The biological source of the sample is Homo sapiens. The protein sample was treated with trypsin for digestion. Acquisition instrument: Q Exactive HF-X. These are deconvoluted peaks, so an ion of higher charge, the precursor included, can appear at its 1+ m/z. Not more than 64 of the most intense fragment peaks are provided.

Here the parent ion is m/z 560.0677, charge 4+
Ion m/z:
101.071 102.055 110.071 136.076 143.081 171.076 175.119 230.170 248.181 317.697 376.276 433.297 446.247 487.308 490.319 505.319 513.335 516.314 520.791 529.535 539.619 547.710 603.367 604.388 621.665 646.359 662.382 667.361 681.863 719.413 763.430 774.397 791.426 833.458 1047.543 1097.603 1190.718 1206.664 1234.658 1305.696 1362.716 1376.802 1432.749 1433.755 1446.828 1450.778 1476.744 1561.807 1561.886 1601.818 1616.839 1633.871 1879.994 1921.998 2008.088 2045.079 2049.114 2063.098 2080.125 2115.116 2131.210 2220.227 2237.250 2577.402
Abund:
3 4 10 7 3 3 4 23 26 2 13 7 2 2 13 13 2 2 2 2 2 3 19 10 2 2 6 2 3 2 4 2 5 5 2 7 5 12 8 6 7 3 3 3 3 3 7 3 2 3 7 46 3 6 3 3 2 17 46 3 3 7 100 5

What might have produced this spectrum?
1. (+229.16)-RFEEQQK(+229.16)NDVEK(+229.16) - confident, 99%

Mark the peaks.
- precursor, 2237.250
- b9, 1633.871
- tag ion, 230.170
- y1, 376.276
- y2, 505.319
- y3, 604.388
- b9-NH3, 1616.839
- b3, 662.382
- y5, 833.458
- y6, 1190.718
- b4, 791.426
- a4, 763.430
- imm(E), 102.055
- imm(Q), 101.071
- y8, 1446.828
- y4, 719.413
- b6, 1047.543
- b2-NH3, 516.314
- b4-NH3, 774.397
- y2-H2O, 487.308

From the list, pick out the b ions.
b3, b4, b6 and b9.

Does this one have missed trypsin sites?
2, after R1 and K7.

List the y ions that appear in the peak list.
y1, y2, y3, y4, y5, y6 and y8.